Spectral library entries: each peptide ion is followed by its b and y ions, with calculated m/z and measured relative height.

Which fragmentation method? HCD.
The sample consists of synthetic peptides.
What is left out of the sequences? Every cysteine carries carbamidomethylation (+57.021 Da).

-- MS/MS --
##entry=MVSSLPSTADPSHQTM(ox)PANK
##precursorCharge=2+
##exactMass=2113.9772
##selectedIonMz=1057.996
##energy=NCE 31
mz=231.116 int=552 b2
mz=261.156 int=223 y2
mz=318.148 int=211 b3
mz=332.193 int=50 y3
mz=405.180 int=304 b4
mz=429.246 int=738 y4
mz=518.264 int=133 b5
mz=576.281 int=98 y5
mz=677.329 int=117 y6
mz=707.325 int=48 y13++
mz=750.841 int=79 y14++
mz=799.367 int=821 y15++
mz=805.387 int=77 y7
mz=855.909 int=81 y16++
mz=899.425 int=70 y17++
mz=942.446 int=76 y8
mz=942.941 int=107 y18++
mz=1029.478 int=49 y9
mz=1126.531 int=825 y10
mz=1241.558 int=178 y11
mz=1312.595 int=94 y12
mz=1413.643 int=58 y13
mz=1500.675 int=85 y14
mz=1597.728 int=999 y15
mz=1686.746 int=76 b16

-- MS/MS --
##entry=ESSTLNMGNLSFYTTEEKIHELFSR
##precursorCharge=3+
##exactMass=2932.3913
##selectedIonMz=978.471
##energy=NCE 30
mz=175.119 int=145 y1
mz=217.082 int=95 b2
mz=262.151 int=145 y2
mz=405.162 int=92 b4
mz=409.219 int=149 y3
mz=518.246 int=71 b5
mz=522.303 int=283 y4
mz=632.289 int=61 b6
mz=651.346 int=223 y5
mz=694.862 int=77 y11++
mz=745.386 int=165 y12++
mz=788.405 int=539 y6
mz=826.918 int=336 y13++
mz=900.452 int=305 y14++
mz=901.489 int=367 y7
mz=943.968 int=592 y15++
mz=1000.510 int=311 y16++
mz=1029.584 int=206 y8
mz=1057.531 int=253 y17++
mz=1086.042 int=999 y18++
mz=1151.562 int=400 y19++
mz=1158.627 int=158 y9
mz=1208.584 int=857 y20++
mz=1265.126 int=199 y21++
mz=1287.669 int=115 y10
mz=1359.166 int=94 y23++
mz=1388.717 int=216 y11
mz=1489.765 int=246 y12
mz=1652.828 int=164 y13

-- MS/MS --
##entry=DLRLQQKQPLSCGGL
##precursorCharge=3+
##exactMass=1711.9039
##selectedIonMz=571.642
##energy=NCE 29
mz=132.102 int=999 y1
mz=189.123 int=608 y2
mz=229.118 int=62 b2
mz=246.145 int=187 y3
mz=313.685 int=46 b5++
mz=385.219 int=220 b3
mz=406.175 int=210 y4
mz=441.761 int=22 b7++
mz=480.253 int=28 y9++
mz=493.208 int=170 y5
mz=498.303 int=136 b4
mz=505.791 int=510 b8++
mz=554.317 int=234 b9++
mz=606.292 int=18 y6
mz=610.859 int=434 b10++
mz=626.362 int=318 b5
mz=654.375 int=263 b11++
mz=703.344 int=214 y7
mz=734.390 int=225 b12++
mz=742.904 int=47 y13++
mz=754.421 int=511 b6
mz=762.901 int=283 b13++
mz=791.412 int=650 b14++
mz=882.516 int=116 b7
mz=959.498 int=37 y9
mz=1010.574 int=115 b8

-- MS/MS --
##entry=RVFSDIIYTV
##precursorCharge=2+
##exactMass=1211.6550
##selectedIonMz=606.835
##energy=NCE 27
mz=118.086 int=50 y1
mz=219.134 int=425 y2
mz=359.698 int=32 b6++
mz=382.197 int=100 y3
mz=416.240 int=56 b7++
mz=490.277 int=21 b4
mz=497.771 int=26 b8++
mz=548.295 int=106 b9++
mz=605.304 int=92 b5
mz=718.388 int=363 b6
mz=831.472 int=999 b7
mz=994.536 int=694 b8
mz=1095.583 int=62 b9

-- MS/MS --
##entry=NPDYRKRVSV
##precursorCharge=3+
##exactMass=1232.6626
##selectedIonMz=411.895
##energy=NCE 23
mz=118.086 int=22 y1
mz=205.118 int=24 y2
mz=212.103 int=8 b2
mz=327.130 int=20 b3
mz=454.277 int=221 y7++
mz=460.288 int=9 y4
mz=511.791 int=208 y8++
mz=560.317 int=999 y9++
mz=588.383 int=7 y5

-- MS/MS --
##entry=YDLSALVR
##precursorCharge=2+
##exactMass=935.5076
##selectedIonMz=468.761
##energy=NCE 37
mz=175.119 int=500 y1
mz=274.187 int=105 y2
mz=279.098 int=488 b2
mz=387.271 int=152 y3
mz=392.182 int=13 b3
mz=458.309 int=387 y4
mz=479.214 int=3 b4
mz=545.341 int=999 y5
mz=658.425 int=841 y6
mz=773.452 int=497 y7

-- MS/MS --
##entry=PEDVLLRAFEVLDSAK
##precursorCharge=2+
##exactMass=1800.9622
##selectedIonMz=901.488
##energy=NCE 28
mz=147.113 int=417 y1
mz=305.182 int=999 y3
mz=420.209 int=395 y4
mz=533.293 int=291 y5
mz=632.361 int=266 y6
mz=635.346 int=328 b11++
mz=730.927 int=608 y13++
mz=749.401 int=259 b13++
mz=788.441 int=292 y14++
mz=792.917 int=354 b14++
mz=1170.615 int=345 b10
mz=1269.684 int=322 b11
mz=1497.795 int=452 b13

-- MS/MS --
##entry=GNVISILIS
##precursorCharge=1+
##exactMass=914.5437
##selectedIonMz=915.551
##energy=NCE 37
mz=172.072 int=999 b2
mz=219.134 int=50 y2
mz=271.140 int=986 b3
mz=384.224 int=522 b4
mz=471.256 int=217 b5
mz=584.340 int=164 b6
mz=697.424 int=48 b7

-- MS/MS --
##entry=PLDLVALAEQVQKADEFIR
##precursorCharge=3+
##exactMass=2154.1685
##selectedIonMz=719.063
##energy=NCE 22
mz=175.119 int=29 y1
mz=211.144 int=346 b2
mz=326.171 int=271 b3
mz=435.271 int=26 y3
mz=439.255 int=324 b4
mz=538.324 int=373 b5
mz=564.314 int=54 y4
mz=609.361 int=168 b6
mz=617.333 int=62 y10++
mz=679.341 int=58 y5
mz=681.854 int=107 y11++
mz=717.373 int=318 y12++
mz=722.445 int=116 b7
mz=738.925 int=38 b14++
mz=750.378 int=49 y6
mz=773.915 int=345 y13++
mz=793.482 int=44 b8
mz=796.438 int=49 b15++
mz=809.433 int=999 y14++
mz=858.968 int=497 y15++
mz=915.510 int=187 y16++
mz=973.023 int=902 y17++
mz=1029.565 int=159 y18++

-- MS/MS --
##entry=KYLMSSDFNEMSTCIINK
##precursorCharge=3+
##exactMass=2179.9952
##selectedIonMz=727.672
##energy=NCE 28
mz=147.113 int=253 y1
mz=244.166 int=193 y4++
mz=261.156 int=405 y2
mz=292.166 int=53 b2
mz=374.240 int=205 y3
mz=487.324 int=154 y4
mz=536.290 int=179 b4
mz=605.284 int=61 y10++
mz=608.271 int=248 b10++
mz=647.354 int=280 y5
mz=710.354 int=238 b6
mz=748.402 int=407 y6
mz=825.381 int=284 b7
mz=835.434 int=999 y7
mz=966.475 int=442 y8
mz=972.450 int=276 b8
mz=1086.492 int=161 b9
mz=1095.517 int=153 y9
mz=1209.560 int=53 y10
mz=1215.535 int=377 b10

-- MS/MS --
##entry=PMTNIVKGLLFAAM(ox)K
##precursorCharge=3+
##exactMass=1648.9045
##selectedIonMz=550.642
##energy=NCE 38
mz=147.113 int=426 y1
mz=183.096 int=10 y3++
mz=229.101 int=630 b2
mz=294.148 int=588 y2
mz=330.148 int=331 b3
mz=365.185 int=450 y3
mz=421.234 int=107 b8++
mz=436.222 int=472 y4
mz=444.191 int=999 b4
mz=497.791 int=154 y9++
mz=547.326 int=63 y10++
mz=557.275 int=839 b5
mz=583.291 int=538 y5
mz=643.370 int=16 b12++
mz=656.344 int=206 b6
mz=660.889 int=27 y12++
mz=696.375 int=258 y6
mz=711.413 int=65 y13++
mz=776.933 int=53 y14++
mz=809.459 int=66 y7
mz=841.460 int=83 b8
mz=866.480 int=403 y8
mz=954.544 int=64 b9
mz=994.575 int=232 y9
mz=1067.628 int=18 b10
mz=1093.644 int=94 y10

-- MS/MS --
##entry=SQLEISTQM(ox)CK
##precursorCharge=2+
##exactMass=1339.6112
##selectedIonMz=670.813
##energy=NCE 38
mz=147.113 int=33 y1
mz=216.098 int=999 b2
mz=307.143 int=187 y2
mz=329.182 int=183 b3
mz=454.179 int=170 y3
mz=458.225 int=59 b4
mz=582.237 int=49 y4
mz=683.285 int=101 y5
mz=770.317 int=219 y6
mz=883.401 int=127 y7
mz=1012.444 int=62 y8
mz=1125.528 int=43 y9